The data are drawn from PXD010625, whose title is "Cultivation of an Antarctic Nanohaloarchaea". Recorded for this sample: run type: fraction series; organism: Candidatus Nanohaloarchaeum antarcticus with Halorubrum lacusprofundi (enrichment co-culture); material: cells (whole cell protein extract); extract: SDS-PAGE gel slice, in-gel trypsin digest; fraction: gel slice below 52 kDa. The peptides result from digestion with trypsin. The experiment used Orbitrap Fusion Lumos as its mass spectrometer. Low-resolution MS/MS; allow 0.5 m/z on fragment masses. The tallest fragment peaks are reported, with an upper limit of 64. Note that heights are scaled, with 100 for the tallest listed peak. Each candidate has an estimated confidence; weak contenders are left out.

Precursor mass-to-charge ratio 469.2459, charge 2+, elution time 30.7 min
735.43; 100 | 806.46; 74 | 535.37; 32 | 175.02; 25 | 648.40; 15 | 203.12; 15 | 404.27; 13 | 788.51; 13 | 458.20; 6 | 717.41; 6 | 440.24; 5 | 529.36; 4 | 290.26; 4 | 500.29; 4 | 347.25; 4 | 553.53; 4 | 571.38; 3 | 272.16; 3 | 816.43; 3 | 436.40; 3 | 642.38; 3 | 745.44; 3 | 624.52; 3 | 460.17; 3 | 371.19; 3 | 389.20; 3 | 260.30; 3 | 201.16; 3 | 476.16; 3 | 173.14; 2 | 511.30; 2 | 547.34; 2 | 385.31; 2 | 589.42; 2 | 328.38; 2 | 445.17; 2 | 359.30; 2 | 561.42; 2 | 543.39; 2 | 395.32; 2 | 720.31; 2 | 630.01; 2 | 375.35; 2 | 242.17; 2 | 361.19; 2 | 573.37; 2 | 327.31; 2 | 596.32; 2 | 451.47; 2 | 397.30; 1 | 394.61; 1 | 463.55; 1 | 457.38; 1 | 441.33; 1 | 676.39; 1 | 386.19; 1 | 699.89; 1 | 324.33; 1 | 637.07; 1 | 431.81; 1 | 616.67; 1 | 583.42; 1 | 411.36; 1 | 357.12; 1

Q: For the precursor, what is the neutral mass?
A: Evaluating 2 × (m/z − 1.00728) gives 936.477 Da.

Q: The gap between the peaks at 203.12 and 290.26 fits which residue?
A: Observed difference: 87.14. Matching residue: serine (S). Residue mass: 87.03.

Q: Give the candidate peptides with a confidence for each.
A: MASLMGSIK, almost certain

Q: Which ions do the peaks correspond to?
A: 260.30 y2; 347.25 y3; 404.27 y4; 535.37 y5; 648.40 y6; 735.43 y7; 806.46 y8; 203.12 b2; 290.26 b3; 717.41 y7-H2O; 788.51 y8-H2O; 272.16 b3-H2O; 385.31 b4-H2O; 175.02 a2